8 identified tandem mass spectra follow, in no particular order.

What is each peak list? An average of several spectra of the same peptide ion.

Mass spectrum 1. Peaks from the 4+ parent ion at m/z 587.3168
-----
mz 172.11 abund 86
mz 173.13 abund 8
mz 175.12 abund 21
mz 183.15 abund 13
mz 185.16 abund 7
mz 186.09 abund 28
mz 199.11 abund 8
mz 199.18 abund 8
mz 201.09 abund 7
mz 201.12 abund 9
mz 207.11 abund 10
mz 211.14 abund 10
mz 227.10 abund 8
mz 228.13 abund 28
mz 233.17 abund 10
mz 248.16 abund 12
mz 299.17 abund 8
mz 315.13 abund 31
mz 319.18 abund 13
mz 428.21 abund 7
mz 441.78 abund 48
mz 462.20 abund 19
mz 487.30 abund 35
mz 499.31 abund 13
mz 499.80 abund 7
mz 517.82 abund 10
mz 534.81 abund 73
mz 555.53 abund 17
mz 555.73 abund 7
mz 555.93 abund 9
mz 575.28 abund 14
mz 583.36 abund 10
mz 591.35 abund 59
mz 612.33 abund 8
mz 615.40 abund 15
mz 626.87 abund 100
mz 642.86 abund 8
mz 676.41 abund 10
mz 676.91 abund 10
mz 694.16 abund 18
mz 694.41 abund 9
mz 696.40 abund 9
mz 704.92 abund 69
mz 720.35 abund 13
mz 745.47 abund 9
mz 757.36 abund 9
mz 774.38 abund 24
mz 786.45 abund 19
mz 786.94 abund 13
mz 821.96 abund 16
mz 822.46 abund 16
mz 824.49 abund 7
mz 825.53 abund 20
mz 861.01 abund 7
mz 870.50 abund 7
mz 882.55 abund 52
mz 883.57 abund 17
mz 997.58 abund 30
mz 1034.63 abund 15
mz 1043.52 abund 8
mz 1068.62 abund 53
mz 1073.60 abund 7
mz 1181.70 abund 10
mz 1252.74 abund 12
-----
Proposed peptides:
#1 NAEFLQ[Deamidated]AYGVAIADGPLKGLAAR, near certain, 98%
Assigned peaks:
y1 175.12
int. PL-CO 183.15
b2 186.09
int. AE 201.09
int. PL 211.14
int. GVA 228.13
b3 315.13
y9²⁺ 441.78
b4 462.20
y5 487.30
y11²⁺ 534.81
y12²⁺ 591.35
y6 615.40
y13²⁺ 626.87
y14²⁺ 676.41
y14²⁺+i 676.91
y15-NH3²⁺ 696.40
y15²⁺ 704.92
b7-H2O 757.36
y16²⁺ 786.45
y16²⁺+i 786.94
y17²⁺ 821.96
y17²⁺+i 822.46
y8 825.53
y9 882.55
y9+i 883.57
y10 997.58
y11 1068.62
y12 1181.70
y13 1252.74

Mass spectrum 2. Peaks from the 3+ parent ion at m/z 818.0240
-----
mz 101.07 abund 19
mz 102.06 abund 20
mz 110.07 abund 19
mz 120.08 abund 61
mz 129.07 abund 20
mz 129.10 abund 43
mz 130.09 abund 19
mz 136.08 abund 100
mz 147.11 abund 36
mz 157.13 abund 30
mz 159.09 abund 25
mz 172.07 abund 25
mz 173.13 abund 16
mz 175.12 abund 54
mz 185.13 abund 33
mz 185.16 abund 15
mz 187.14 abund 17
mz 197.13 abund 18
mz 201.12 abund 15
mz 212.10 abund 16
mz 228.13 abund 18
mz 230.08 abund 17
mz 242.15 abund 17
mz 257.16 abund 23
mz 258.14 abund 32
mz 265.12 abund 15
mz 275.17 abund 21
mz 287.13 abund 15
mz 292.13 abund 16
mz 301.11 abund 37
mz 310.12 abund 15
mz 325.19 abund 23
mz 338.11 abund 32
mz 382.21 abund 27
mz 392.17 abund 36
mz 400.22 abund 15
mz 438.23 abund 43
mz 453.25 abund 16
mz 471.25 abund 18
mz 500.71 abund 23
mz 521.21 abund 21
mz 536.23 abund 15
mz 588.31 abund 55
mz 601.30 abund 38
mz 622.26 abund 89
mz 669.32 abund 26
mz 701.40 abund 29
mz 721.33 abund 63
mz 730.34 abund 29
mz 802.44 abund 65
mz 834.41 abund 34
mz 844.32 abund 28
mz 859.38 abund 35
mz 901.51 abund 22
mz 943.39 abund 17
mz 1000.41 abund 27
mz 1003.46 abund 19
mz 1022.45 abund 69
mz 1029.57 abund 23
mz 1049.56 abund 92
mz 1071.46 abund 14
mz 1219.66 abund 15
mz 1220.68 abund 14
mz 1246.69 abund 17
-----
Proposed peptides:
#1 NGEWQN[Deamidated]DVGAASSIYEEYYQK, very likely, 85%
#2 N[Deamidated]GEWQNDVGAASSIYEEYYQK, long shot, 5%
Assigned peaks, taking the likeliest candidate:
imm(Q) 101.07
imm(E) 102.06
y1-H2O 129.10
y1-NH3 130.09
imm(Y) 136.08
y1 147.11
imm(W) 159.09
b2 172.07
int. VGA 228.13
y2-H2O 257.16
y2-NH3 258.14
y2 275.17
int. GAAS 287.13
b3 301.11
y3 438.23
y4 601.30
y5 730.34
y6 859.38
y7 1022.45

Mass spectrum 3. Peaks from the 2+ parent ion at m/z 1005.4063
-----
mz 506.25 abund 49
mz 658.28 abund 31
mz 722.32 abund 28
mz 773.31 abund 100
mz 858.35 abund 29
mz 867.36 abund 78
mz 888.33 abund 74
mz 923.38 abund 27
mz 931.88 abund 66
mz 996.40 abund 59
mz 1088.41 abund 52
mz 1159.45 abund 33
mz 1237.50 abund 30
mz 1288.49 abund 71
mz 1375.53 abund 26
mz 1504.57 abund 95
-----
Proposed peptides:
#1 NREEEN[Deamidated]DAEAESEKTEE, near certain, 98%
Assigned peaks:
y4 506.25
b5 658.28
y6 722.32
b6 773.31
b15-H2O²⁺ 858.35
b15²⁺ 867.36
b7 888.33
b16²⁺ 931.88
prec-H2O²⁺ 996.40
b9 1088.41
b10 1159.45
y11 1237.50
b11 1288.49
b12 1375.53
b13 1504.57

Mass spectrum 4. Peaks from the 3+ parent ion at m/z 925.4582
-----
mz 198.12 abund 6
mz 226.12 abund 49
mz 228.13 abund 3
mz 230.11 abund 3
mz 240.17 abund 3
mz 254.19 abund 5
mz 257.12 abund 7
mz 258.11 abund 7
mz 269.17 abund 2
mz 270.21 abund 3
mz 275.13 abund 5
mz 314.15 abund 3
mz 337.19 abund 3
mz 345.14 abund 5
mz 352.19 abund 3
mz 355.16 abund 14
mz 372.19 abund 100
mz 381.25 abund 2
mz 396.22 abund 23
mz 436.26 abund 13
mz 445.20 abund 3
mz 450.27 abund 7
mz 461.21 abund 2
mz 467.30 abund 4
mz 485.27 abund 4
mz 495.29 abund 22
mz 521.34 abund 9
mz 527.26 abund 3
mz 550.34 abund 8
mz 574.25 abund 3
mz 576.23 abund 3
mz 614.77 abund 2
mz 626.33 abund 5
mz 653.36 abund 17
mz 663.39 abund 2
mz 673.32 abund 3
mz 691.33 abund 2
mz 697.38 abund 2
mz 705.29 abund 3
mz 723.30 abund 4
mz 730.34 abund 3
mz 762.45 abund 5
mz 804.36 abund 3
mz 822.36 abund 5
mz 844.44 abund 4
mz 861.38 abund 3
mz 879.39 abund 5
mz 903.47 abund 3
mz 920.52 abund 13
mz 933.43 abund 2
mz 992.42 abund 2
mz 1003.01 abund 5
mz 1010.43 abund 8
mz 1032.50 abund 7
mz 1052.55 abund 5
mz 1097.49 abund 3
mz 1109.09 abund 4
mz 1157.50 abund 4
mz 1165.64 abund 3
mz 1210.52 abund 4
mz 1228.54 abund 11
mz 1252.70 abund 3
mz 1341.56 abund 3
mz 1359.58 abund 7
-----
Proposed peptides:
#1 MSLEDFVGMFAMPALN[Deamidated]VPAVPAIPQQ, near certain, 99%
Assigned peaks:
int. PQ-CO 198.12
int. PQ 226.12
y2-H2O 257.12
y2-NH3 258.11
y2 275.13
b3-H2O 314.15
y3-NH3 355.16
y3 372.19
int. VPAI 381.25
int. PAVPA 436.26
int. SLED 445.20
b4 461.21
y4 485.27
b5 576.23
y6 653.36
b6-H2O 705.29
b6 723.30
b7-H2O 804.36
b7 822.36
b8-H2O 861.38
b8 879.39
y9 920.52
b9-H2O 992.42
b9 1010.43
b10 1157.50
b11-H2O 1210.52
b11 1228.54
b12-H2O 1341.56
b12 1359.58

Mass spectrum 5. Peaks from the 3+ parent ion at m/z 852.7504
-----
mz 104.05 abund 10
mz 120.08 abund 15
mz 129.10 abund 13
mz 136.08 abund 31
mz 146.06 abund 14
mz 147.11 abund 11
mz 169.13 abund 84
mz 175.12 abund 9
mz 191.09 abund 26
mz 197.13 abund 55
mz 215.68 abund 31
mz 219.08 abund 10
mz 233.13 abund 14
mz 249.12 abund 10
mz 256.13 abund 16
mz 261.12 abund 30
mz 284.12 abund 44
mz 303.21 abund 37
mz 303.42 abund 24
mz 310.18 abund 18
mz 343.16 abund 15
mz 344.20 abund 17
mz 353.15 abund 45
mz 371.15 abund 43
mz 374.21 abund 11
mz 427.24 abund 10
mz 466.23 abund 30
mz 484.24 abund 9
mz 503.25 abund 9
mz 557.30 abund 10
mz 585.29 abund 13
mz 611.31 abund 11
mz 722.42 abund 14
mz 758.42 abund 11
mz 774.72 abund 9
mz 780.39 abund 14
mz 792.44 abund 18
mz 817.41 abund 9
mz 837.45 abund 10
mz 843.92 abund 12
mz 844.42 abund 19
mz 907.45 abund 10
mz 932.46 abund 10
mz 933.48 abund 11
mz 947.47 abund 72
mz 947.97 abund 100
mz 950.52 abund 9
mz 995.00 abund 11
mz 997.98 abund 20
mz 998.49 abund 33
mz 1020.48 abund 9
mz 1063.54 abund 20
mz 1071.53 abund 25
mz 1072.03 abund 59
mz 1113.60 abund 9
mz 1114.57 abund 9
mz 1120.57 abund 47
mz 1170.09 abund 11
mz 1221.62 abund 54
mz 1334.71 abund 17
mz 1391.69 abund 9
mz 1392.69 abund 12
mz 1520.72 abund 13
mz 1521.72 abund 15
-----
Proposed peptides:
#1 MSPVFTPYIEYDYLDKQGVYK, near certain, 99%
Assigned peaks:
imm(M) 104.05
imm(F) 120.08
y1-H2O 129.10
imm(Y) 136.08
y1 147.11
a2 191.09
b2 219.08
y2 310.18
int. PVF 344.20
int. PYI 374.21
int. PYIE 503.25
y9²⁺ 557.30
y6 722.42
y13²⁺ 817.41
y7 837.45
y15²⁺ 947.47
y15²⁺+i 947.97
y8 950.52
y16²⁺ 997.98
y16²⁺+i 998.49
y17²⁺ 1071.53
y17²⁺+i 1072.03
y9 1113.60
y11 1391.69
y11+i 1392.69
y12 1520.72
y12+i 1521.72

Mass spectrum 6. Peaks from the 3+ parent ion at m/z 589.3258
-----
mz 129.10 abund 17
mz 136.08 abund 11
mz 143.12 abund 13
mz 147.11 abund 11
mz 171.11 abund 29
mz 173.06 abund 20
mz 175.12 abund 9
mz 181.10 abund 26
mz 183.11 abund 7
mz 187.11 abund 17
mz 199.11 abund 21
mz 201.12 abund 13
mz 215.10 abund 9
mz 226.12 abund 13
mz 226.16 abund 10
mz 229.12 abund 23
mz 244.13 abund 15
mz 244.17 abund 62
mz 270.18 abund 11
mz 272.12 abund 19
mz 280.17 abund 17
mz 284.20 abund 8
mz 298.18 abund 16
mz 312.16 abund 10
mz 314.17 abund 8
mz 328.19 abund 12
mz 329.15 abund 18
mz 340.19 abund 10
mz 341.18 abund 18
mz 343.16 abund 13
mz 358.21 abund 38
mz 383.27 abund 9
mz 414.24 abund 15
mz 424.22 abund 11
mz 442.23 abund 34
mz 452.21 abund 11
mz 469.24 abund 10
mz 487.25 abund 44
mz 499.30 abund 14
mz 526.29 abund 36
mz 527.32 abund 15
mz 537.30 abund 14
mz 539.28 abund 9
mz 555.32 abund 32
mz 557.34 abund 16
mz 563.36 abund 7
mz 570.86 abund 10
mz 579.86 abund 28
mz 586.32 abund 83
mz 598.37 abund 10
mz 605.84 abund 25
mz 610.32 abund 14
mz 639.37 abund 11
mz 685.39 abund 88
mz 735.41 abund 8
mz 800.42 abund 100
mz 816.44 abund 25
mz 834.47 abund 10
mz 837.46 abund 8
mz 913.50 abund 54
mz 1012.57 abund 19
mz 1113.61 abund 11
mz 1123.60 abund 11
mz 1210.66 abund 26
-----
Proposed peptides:
#1 PDVVQALNLMSVLNPR, near certain, 99%
Assigned peaks:
y1 175.12
b3 312.16
y4 499.30
b5 539.28
y5 598.37
y11-NH3²⁺ 605.84
b6 610.32
y6 685.39
y7 816.44
b8 837.46
y11-NH3 1210.66

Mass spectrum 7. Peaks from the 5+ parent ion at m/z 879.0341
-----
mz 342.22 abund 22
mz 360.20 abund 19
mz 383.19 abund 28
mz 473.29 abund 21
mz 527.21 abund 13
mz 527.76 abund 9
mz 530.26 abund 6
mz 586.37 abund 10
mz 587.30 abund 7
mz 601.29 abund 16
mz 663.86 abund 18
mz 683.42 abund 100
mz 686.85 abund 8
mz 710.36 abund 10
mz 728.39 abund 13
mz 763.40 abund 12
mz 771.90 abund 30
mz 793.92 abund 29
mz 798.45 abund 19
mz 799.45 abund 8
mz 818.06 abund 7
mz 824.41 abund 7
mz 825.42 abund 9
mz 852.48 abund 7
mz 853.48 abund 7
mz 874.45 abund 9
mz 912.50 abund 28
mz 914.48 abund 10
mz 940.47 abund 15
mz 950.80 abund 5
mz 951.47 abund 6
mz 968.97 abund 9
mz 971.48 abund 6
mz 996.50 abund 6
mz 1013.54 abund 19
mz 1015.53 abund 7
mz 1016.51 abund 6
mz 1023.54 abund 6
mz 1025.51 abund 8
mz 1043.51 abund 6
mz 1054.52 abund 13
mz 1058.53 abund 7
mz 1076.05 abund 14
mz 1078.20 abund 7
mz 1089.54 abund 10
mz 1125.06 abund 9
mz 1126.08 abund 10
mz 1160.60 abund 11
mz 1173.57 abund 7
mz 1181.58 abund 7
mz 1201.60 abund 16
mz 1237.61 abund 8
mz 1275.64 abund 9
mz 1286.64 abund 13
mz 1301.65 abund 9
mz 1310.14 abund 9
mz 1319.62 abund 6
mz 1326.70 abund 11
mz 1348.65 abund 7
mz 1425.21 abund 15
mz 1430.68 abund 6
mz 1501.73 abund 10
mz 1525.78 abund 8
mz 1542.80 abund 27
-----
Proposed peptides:
#1 MVLNRNPDNFFAENEQAAFHPGHIVPGLDFTNDPLLQGR, very likely, 90%
Assigned peaks:
y6²⁺ 342.22
y3 360.20
int. PGLD 383.19
y4 473.29
b9²⁺ 527.76
int. PGLDF 530.26
y5 586.37
b10²⁺ 601.29
y6 683.42
b12²⁺ 710.36
b6 728.39
y14-NH3²⁺ 763.40
y14²⁺ 771.90
y7 798.45
y7+i 799.45
y8 912.50
b8 940.47
y9 1013.54
y19²⁺ 1023.54
b9 1054.52
y10 1160.60
b10 1201.60
y11 1275.64
b11 1348.65
b25²⁺ 1425.21
y14-NH3 1525.78
y14 1542.80

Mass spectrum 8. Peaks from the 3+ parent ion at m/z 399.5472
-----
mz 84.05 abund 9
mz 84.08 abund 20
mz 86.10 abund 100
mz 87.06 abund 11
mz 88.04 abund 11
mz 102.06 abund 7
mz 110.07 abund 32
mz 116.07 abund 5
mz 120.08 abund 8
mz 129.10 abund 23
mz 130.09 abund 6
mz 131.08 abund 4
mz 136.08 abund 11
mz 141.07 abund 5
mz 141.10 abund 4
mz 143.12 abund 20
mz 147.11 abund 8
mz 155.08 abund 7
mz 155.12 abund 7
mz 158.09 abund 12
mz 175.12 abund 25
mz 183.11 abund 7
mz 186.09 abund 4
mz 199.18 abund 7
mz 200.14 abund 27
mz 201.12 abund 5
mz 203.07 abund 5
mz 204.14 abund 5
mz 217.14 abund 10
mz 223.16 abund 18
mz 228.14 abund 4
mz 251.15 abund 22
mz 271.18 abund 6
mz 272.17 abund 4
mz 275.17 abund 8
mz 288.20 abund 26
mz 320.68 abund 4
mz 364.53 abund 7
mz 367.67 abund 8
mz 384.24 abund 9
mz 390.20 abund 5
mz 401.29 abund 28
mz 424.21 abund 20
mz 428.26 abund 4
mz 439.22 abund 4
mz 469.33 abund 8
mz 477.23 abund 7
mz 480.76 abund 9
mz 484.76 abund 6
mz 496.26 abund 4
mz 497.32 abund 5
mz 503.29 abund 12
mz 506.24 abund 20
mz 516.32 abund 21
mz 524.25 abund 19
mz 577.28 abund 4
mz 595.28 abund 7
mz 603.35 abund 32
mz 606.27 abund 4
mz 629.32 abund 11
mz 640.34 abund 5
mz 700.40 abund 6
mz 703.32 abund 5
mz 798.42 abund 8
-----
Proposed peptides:
#1 N[Deamidated]IGISAHIDAGK, near certain, 99%
Assigned peaks:
imm(K-NH3) 84.08
imm(L/I) 86.10
a1 88.04
imm(H) 110.07
y1-H2O 129.10
y1-NH3 130.09
y1 147.11
a2 201.12
y2 204.14
y3 275.17
y6²⁺ 320.68
y4 390.20
y10²⁺ 484.76
y5 503.29
y6 640.34
y8 798.42

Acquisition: The sample analysed here came from Escherichia coli. Fragmentation method: HCD.